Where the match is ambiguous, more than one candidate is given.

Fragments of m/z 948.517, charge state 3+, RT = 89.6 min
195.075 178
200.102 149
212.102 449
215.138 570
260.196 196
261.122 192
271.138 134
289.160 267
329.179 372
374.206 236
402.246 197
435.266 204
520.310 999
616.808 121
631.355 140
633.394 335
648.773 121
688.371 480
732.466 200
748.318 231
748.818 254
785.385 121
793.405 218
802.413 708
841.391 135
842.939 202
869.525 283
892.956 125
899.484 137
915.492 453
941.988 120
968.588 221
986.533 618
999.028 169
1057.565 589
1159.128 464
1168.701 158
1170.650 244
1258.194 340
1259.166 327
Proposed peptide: TINPTPGGPDREPLMVTVVHVLPYLK
Confidence: fairly confident
Close rivals: none in contention
Molecular formula: C130H211N33O36S
Theoretical neutral mass: 2842.5415 Da
Explained intensity: 43%
Backbone bonds with an ion: 10 of 25
Source protein: Putative Universal stress protein UspA (NITMOv2_3819, A0A0K2GH77)
Protein's organism: Nitrospira moscoviensis
Measured neutral mass: 2842.529 Da
Residues whose order the peaks leave open: T1-I2, P4-T5, P6-V16, T17-V18, P23-Y24, L25-K26
Assigned peaks: 212.102 -> internal-PGG | 215.138 -> b2 | 260.196 -> y2 | 329.179 -> b3 | 374.206 -> internal-LPY | 435.266 -> y7++ | 520.310 -> y4 | 633.394 -> y5 | 732.466 -> y6 | 869.525 -> y7 | 968.588 -> y8 | 1159.128 -> y21++ | 1168.701 -> y10 | 1258.194 -> y23++

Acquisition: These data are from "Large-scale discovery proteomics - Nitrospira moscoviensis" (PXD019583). The sample material stems from Nitrospira moscoviensis. Sample conditions: run type: fraction series; strain: M-1; genome: NZ_CP011801.1; material: cells; medium: NOB mineral salts medium with nitrite; setting: membrane bioreactor, steady state; extract: soluble protein fraction, high pH reversed-phase fractionated; fraction: high pH fraction 7. The protease used was trypsin. Spectra from Q Exactive.